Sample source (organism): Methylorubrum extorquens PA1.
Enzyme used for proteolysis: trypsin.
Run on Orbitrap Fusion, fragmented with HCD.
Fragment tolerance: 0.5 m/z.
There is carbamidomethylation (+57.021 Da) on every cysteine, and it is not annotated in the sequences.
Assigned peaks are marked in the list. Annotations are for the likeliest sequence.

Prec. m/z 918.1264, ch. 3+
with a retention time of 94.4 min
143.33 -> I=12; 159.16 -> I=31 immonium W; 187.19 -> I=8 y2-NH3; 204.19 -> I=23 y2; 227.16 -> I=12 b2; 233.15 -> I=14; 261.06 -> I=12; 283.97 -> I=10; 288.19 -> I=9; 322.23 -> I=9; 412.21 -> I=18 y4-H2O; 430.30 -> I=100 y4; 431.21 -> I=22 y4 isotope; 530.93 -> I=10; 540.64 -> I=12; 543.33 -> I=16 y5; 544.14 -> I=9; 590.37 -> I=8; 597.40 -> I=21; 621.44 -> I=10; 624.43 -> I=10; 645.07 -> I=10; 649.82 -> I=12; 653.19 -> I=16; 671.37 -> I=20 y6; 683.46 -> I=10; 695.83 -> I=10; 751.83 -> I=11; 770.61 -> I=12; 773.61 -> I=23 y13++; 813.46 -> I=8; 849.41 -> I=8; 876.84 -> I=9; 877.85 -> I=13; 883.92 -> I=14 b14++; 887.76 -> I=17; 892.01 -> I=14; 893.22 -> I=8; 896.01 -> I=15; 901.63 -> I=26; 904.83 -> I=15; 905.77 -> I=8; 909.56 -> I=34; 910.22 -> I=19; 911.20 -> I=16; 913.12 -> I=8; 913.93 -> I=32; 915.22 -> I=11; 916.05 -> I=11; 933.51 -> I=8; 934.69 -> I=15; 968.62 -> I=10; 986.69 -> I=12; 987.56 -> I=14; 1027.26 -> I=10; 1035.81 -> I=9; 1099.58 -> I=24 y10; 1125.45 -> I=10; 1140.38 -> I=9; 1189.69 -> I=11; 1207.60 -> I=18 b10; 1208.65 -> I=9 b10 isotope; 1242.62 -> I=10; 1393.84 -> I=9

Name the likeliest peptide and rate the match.
LLHQLDDGWEPYWLDTVQIPEGK (0.99)